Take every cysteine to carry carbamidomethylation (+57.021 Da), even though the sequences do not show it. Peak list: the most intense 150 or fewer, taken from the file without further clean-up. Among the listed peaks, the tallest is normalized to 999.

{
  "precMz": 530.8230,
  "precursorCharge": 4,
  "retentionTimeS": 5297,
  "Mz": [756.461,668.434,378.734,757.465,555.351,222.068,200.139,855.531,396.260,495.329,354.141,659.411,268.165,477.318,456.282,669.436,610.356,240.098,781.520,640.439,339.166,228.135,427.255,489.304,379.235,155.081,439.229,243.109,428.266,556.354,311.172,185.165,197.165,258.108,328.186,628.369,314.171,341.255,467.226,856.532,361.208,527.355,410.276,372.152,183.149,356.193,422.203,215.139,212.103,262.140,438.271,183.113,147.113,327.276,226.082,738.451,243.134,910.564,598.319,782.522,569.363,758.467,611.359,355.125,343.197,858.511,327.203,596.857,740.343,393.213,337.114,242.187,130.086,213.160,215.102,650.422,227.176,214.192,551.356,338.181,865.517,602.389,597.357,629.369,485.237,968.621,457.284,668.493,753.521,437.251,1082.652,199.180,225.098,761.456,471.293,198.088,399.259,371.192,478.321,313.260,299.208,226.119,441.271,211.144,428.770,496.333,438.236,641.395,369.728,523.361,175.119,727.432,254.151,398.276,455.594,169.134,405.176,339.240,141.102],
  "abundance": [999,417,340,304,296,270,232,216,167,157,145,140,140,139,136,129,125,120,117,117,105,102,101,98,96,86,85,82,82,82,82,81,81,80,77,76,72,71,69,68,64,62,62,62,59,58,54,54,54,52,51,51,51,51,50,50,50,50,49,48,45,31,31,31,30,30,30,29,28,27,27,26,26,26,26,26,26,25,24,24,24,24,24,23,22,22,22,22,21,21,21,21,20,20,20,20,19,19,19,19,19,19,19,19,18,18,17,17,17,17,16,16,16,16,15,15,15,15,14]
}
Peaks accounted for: 130.086 y1-NH3, 147.113 y1, 155.081 int. PG, 185.165 int. IV-CO, 199.180 int. LL-CO, 200.139 int. NI-CO, 213.160 int. IV, 214.192 a2, 215.102 int. VD, 215.139 int. LE-CO, 227.176 int. LL, 228.135 int. NI, 240.098 int. EQ-H2O, 242.187 b2, 243.109 int. QN, 243.134 int. LE, 254.151 int. VPG, 258.108 int. EQ, 262.140 y2, 268.165 int. PGI, 299.208 int. GIK, 313.260 a3, 314.171 int. VDV, 327.203 int. NIV, 328.186 int. IVD, 341.255 b3, 343.197 y3-H2O, 354.141 int. EQN-H2O, 356.193 int. QNI, 361.208 y3, 369.728 y7-H2O++, 371.192 int. LEQ, 372.152 int. EQN, 378.734 y7++, 379.235 y7++ isotope, 396.260 int. PGIK, 398.276 int. GIKV, 427.255 int. IVDV, 428.266 y8++, 428.770 y8++ isotope, 438.271 b4-H2O, 441.271 int. DVLL, 456.282 b4, 457.284 b4 isotope, 471.293 y4-H2O, 485.237 int. LEQN, 489.304 y4, 495.329 int. PGIKV, 496.333 int. PGIKV isotope, 527.355 a5, 555.351 b5, 556.354 b5 isotope, 596.857 y11-H2O++, 597.357 y11-H2O++ isotope, 602.389 y5, 610.356 int. PGIKVD, 611.359 int. PGIKVD isotope, 640.439 a6, 641.395 y6-H2O, 650.422 b6-H2O, 659.411 y6, 668.434 b6, 669.436 b6 isotope, 738.451 y7-H2O, 753.521 a7, 756.461 y7, 757.465 y7 isotope, 758.467 y7 2nd isotope, 781.520 b7, 782.522 b7 isotope, 855.531 y8, 856.532 y8 isotope, 910.564 b8, 968.621 y9, 1082.652 y10
Best hit: KIVDVLLEQNIVPGIKVDK (almost certain, 99%)
Modified residues: none | Formula: C97H170N24O28 | Monoisotopic mass: 2119.2616 Da | Backbone bonds with an ion: 17 of 18 | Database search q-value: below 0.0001 | Protein: Fructose-bisphosphate aldolase (KK1_021898, A0A151TMM9) | Residues: 130-148 | Protein's organism: Cajanus cajan | Measured neutral mass: 2119.263 Da

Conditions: Organism(s): Cajanus cajan. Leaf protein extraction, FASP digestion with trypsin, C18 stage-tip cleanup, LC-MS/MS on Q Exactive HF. Sample details: material: leaf. Proteolytic enzyme: trypsin. Instrument: Q Exactive HF.